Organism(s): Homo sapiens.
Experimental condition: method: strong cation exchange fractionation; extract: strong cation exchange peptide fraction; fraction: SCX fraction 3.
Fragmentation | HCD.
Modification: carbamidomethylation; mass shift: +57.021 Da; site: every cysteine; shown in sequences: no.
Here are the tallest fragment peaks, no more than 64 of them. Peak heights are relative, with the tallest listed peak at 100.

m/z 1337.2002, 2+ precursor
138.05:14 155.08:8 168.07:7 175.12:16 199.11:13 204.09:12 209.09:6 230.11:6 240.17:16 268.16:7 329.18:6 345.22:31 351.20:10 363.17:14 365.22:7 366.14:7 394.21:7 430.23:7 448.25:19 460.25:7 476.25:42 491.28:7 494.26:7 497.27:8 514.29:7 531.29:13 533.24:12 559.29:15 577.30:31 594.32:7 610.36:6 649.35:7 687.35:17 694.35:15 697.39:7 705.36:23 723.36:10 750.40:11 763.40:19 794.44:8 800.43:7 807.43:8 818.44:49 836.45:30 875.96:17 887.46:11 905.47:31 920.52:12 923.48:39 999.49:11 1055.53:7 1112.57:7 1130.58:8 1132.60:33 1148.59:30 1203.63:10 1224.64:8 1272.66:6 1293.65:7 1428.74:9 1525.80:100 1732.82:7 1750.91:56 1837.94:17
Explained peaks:
175.12	y1 +R
345.22	y3 +GL
460.25	y4 +D
531.29	y5 +A
694.35	y6 +Y
807.43	y7 +L
920.52	y8 +L
1132.60	y10 +PD
1203.63	y11 +A
1428.74	y13 +PQ
1525.80	y14 +P
763.40	y14²⁺
1750.91	y17 +PGA
875.96	y17²⁺
1837.94	y18 +S
1272.66	y25²⁺
494.26	b5
723.36	b7 +TQ
836.45	b8 +L
923.48	b9 +S
1148.59	b12 +PGA
209.09	b2-H2O
363.17	b4-H2O
476.25	b5-H2O
577.30	b6-H2O
705.36	b7-H2O
818.44	b8-H2O
905.47	b9-H2O
1130.58	b12-H2O
199.11	a2
155.08	PG internal
230.11	TQ internal
268.16	PGL internal
329.18	QLS internal
365.22	PPGL internal
394.21	APPQ internal
430.23	TQLS internal
497.27	PGLTQ internal
594.32	PPGLTQ internal
610.36	PGLTQL internal
ID: EPPGLTQLSPGAPPQAPDLLYADGLR
Posterior probability: 99%
PTMs: none
Formula: C120H189N31O38
Theoretical neutral mass: 2672.3810 Da
Error: +1.8 ppm
Intensity explained: 76%
Bonds covered: 16 of 25
Protein: Prolyl 3-hydroxylase 3 (P3H3, Q8IVL6)
Residues: 21-46
Organism: Homo sapiens
Order taken from the database: P2-L5, T6-Q7, P10-A12, P14-Q15, P17-D18, G24-L25